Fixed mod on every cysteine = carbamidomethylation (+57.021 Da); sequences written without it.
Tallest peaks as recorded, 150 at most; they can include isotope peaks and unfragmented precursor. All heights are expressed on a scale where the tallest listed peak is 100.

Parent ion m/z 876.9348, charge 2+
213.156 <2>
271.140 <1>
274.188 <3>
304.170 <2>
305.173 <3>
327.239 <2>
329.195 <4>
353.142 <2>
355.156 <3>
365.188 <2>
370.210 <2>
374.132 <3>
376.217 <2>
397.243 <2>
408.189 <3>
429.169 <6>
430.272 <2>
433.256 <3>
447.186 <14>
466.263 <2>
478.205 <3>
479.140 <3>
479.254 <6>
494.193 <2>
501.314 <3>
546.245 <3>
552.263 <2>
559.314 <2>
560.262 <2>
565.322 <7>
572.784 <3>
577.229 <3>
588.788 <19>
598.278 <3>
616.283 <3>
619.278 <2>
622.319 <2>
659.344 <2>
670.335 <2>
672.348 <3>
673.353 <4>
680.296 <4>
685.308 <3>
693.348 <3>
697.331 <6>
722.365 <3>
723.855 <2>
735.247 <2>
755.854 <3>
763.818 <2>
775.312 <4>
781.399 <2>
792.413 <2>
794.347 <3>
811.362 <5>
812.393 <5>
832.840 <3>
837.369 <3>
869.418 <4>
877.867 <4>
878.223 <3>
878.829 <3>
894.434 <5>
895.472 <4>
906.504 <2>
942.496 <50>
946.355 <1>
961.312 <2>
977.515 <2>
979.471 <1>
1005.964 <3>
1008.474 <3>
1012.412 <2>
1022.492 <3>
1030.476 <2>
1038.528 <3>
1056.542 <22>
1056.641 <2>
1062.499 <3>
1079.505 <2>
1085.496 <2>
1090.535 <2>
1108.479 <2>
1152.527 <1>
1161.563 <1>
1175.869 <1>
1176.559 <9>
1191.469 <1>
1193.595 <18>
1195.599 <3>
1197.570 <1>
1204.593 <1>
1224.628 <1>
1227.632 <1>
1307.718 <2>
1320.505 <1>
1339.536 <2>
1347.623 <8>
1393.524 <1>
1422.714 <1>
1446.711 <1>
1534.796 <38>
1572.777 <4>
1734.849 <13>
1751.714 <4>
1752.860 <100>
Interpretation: W[Dioxidation]IDIHNPATNEVVGR 85%
Calculated monoisotopic mass: 1751.8591 Da | Precursor error: -2.3 ppm | Cleavages seen: 9 of 14 | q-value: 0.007 | Protein match: Methylmalonate-semialdehyde/malonate-semialdehyde dehydrogenase [acylating], mitochondrial (Aldh6a1, Q9EQ20) | Position in protein: 56-70 | Measured neutral mass: 1751.855 Da | Residues whose order the peaks leave open: I2-D3, P7-A8, V12-R15
Peak identities:
a2 304.170
IHN internal 365.188
b3-H2O 429.169
y4 430.272
b3 447.186
y5 559.314
b4 560.262
y11-NH3 2+ 588.788
y6 673.353
b5 697.331
b6-NH3 794.347
b6 811.362
y9 942.496
b8 979.471
y10-H2O 1038.528
y10 1056.542
b9-H2O 1062.499
b10-H2O 1176.559
y11 1193.595
y14 1534.796
prec 1752.860

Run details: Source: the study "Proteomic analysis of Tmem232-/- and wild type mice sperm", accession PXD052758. Taxonomy: Mus musculus. Experimental condition: material: sperm from caudal epididymis; time: 8 weeks old; multiplexed genotypes: Tmem232 knockout and wild type. Proteins were cut into peptides with trypsin. The instrument in this experiment was timsTOF Pro. Fragment m/z values are singly charged equivalents where a charge could be assigned, and as recorded otherwise.